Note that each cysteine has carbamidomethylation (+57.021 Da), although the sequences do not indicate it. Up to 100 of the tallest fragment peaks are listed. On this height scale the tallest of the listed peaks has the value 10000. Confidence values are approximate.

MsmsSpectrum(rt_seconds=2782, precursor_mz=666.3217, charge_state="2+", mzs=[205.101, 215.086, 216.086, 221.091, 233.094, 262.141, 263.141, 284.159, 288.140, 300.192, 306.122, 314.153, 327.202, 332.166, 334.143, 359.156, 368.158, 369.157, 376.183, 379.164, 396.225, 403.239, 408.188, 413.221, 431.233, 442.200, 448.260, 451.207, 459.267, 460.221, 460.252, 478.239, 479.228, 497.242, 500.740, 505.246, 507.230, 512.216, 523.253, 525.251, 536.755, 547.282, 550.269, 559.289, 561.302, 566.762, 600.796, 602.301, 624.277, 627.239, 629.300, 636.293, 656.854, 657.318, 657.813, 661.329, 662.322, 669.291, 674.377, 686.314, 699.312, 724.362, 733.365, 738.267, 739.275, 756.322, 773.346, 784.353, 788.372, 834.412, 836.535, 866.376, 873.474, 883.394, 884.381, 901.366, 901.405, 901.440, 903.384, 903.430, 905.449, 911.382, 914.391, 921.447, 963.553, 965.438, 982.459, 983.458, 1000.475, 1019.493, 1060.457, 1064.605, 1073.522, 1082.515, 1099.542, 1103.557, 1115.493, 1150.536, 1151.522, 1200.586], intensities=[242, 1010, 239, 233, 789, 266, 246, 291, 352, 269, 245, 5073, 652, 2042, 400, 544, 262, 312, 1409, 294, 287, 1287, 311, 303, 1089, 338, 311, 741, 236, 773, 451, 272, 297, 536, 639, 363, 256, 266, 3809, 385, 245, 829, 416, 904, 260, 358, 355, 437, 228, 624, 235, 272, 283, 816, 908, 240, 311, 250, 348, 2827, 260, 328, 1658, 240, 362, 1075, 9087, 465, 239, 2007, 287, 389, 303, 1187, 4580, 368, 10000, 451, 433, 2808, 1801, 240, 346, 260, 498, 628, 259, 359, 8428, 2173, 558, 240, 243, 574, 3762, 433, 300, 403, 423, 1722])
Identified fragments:
262.14,y2
376.18,y3
523.25,y4
686.31,y5
773.35,y6
901.41,y7
451.21,y7^2
1000.48,y8
500.74,y8^2
1099.54,y9
550.27,y9^2
1200.59,y10
600.80,y10^2
233.09,b2
332.17,b3
431.23,b4
559.29,b5
359.16,y3-NH3
505.25,y4-H2O
669.29,y5-NH3
756.32,y6-NH3
883.39,y7-H2O
884.38,y7-NH3
442.20,y7-H2O^2
982.46,y8-H2O
983.46,y8-NH3
1082.52,y9-NH3
215.09,b2-H2O
314.15,b3-H2O
413.22,b4-H2O
629.30,b6-NH3
205.10,a2
403.24,a4
657.32,prec-H2O^2
657.81,prec-NH3^2
300.19,internal TVV
327.20,internal VVQ
379.16,internal QSY
512.22,internal SYFN
Interpretation: MTVVQSYFNDK
Chance of being right: 0.99
Modified residues: none | Molecular formula: C59H90N14O19S | Precursor mass error: +4.6 ppm | Intensity explained: 70% | Bond coverage: 9 of 10 | Order taken from the database: D10-K11

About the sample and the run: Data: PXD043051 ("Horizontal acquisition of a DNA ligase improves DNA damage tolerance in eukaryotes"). Sampled organism(s): Adineta vaga. Sample conditions: material: whole animal soluble protein extract. The peptides result from digestion with trypsin. For these measurements the instrument was timsTOF Pro.